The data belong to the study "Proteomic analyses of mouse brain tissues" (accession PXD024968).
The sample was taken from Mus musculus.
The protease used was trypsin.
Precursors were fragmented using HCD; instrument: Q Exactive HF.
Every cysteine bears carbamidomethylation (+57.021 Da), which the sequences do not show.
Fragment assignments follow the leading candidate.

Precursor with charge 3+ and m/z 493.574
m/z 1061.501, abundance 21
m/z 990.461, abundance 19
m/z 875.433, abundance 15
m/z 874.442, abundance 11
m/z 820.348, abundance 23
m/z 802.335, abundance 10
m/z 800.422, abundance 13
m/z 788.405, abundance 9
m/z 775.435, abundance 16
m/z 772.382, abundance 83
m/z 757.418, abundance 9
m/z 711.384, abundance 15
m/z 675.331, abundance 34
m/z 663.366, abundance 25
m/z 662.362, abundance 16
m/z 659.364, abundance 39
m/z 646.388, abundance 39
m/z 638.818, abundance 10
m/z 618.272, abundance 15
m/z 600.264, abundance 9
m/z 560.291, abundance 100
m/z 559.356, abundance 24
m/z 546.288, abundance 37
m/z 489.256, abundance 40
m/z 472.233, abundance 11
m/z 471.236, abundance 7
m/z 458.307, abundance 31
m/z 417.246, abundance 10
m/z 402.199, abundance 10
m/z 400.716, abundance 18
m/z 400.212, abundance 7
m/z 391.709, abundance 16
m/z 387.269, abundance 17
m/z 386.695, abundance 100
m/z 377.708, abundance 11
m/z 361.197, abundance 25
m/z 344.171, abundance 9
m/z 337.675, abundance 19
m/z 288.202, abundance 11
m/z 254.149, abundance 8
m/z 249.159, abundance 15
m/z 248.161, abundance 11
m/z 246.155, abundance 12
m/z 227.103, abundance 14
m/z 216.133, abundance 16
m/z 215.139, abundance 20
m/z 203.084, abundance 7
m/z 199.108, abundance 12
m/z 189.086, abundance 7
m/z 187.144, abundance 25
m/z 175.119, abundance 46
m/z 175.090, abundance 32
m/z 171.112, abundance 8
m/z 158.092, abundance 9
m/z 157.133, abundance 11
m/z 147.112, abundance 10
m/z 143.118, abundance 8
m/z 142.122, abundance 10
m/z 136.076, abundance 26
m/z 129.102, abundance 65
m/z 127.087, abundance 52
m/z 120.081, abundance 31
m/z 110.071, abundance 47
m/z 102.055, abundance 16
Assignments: 175.119 = y1; 361.197 = y2; 560.291 = y4; 659.364 = y5; 788.405 = y6; 875.433 = y7; 1061.501 = y9; 638.818 = y11 2+; 203.084 = b2; 820.348 = b8; 990.461 = b10; 158.092 = y1-NH3; 344.171 = y2-NH3; 472.233 = y3-NH3; 471.236 = b5-H2O; 802.335 = b8-H2O; 175.090 = a2; 402.199 = int. SKAN[Deamidated]; 102.055 = immonium E
ID: AMSKAN[Deamidated]SEVAQWR
Conf.: 99%
Mods: deamidation on N6
Bonds covered: 9 of 12
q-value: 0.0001